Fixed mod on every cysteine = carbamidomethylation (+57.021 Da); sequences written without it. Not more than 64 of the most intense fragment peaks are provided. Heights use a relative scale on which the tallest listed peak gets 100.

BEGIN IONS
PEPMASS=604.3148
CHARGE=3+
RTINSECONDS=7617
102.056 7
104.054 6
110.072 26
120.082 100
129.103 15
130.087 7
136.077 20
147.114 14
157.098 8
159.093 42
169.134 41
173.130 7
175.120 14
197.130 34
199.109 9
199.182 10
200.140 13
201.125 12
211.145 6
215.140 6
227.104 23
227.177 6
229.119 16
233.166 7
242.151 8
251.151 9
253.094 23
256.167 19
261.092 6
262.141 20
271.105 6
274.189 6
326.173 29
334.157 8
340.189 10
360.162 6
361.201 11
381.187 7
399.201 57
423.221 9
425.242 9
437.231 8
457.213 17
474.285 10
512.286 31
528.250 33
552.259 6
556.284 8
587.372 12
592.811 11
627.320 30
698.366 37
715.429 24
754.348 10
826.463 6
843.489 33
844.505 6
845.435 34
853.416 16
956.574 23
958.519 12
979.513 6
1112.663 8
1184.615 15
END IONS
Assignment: VPVEMAPELFWIHDK
Reliability: high
Runners-up: none
Modified residues: none
Chemical formula: C86H127N19O22S
Calculated monoisotopic mass: 1809.9124 Da
Mass error: +5.6 ppm
Source protein: Mitochondrial thiamine pyrophosphate carrier 1 (MTM1, A0A1D8PDJ9)
Position in protein: 63-77
Taxon: Candida albicans
Measured neutral mass: 1809.923 Da
Matched peaks: 102.06 (Imm-E), 104.05 (Imm-M), 110.07 (Imm-H), 120.08 (Imm-F), 129.10 (y1-H2O), 130.09 (y1-NH3), 147.11 (y1), 159.09 (Imm-W), 169.13 (a2), 197.13 (b2), 199.11 (PE-CO internal), 201.13 (VE-CO internal), 227.10 (PE internal), 229.12 (VE internal), 251.15 (IH internal), 253.09 (HD internal), 261.09 (EM internal), 262.14 (y2), 326.17 (PVE internal), 334.16 (FW internal), 340.19 (PEL internal), 360.16 (VEM internal), 381.19 (y3-H2O), 399.20 (y3), 423.22 (y6 2+), 425.24 (b4), 437.23 (WIH internal), 457.21 (PVEM internal), 512.29 (y4), 528.25 (PVEMA internal), 552.26 (WIHD internal), 556.28 (b5), 592.81 (y9 2+), 627.32 (b6), 698.37 (y5), 845.44 (y6), 853.42 (b8), 958.52 (y7), 1184.62 (y9)

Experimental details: The specimen is from Candida albicans. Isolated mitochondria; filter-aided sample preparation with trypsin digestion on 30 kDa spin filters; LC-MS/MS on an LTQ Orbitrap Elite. Conditions of this sample: material: isolated mitochondria; extract: FASP trypsin digest. Proteins were subjected to digestion with trypsin. Spectra from LTQ Orbitrap Elite, fragmentation method HCD.